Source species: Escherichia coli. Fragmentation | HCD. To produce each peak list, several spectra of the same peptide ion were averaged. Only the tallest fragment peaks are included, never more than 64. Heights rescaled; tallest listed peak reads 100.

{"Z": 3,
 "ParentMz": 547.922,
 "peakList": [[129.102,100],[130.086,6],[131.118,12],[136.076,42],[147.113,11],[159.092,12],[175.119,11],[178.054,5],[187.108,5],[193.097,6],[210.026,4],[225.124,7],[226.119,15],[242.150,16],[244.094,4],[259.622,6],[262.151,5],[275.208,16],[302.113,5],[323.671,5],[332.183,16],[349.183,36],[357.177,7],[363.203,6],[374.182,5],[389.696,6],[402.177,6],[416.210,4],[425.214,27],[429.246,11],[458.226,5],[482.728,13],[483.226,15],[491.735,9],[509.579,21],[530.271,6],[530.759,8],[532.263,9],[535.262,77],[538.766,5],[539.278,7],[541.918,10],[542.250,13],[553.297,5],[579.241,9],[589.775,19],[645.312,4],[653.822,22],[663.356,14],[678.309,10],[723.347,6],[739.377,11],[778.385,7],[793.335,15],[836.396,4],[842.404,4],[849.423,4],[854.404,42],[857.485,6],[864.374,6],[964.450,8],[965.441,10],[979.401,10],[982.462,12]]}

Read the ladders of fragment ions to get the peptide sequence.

The precursor is at m/z 547.922, its charge is 3+, and its neutral mass is 1640.744 Da.

y series, read from the C-terminus, starting from water plus a proton (19.018):
y1 175.119: +156.101 = R
y2 262.151: +87.032 = S
y3 349.183: +87.032 = S
y4 535.262: +186.079 = W
y5 663.356: +128.094 = K
y6 778.385: +115.029 = D
y7 849.423: +71.038 = A
y8 964.450: +115.027 = D
Taking the last y ion from MH+ leaves 677.30 = a gap of unknown composition

From a start of one proton (1.007), the b ions read from the N-terminal end:
b 579.241: +578.234 = a gap of unknown composition
b 678.309: +99.068 = V
b 793.335: +115.026 = D
b 864.374: +71.039 = A
b 979.401: +115.027 = D

So far the sequence reads {578.234}VDADKWSSR, with masses in place of the unread parts.

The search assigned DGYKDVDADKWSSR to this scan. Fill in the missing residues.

- DGYKD: calculated 578.234, observed 578.234
Peptide mass: 1640.743 Da (calculated).

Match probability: 99%
Ions assigned: 136.08: immonium Y | 159.09: immonium W | 175.12: y1 | 259.62: y4-NH3 2+ | 262.15: y2 | 323.67: y5-NH3 2+ | 332.18: y5 2+ | 349.18: y3 | 389.70: y6 2+ | 416.21: y7-H2O 2+ | 425.21: y7 2+ | 458.23: internal KDVD | 482.73: y8 2+ | 483.23: y8 2+ isotope | 509.58: y13 3+ | 532.26: y9 2+ | 535.26: y4 | 541.92: parent-H2O 3+ | 542.25: parent-NH3 3+ | 579.24: b5 | 589.78: y10 2+ | 645.31: y11-NH3 2+ | 653.82: y11 2+ | 663.36: y5 | 678.31: b6 | 778.39: y6 | 793.34: b7 | 849.42: y7 | 864.37: b8 | 964.45: y8 | 979.40: b9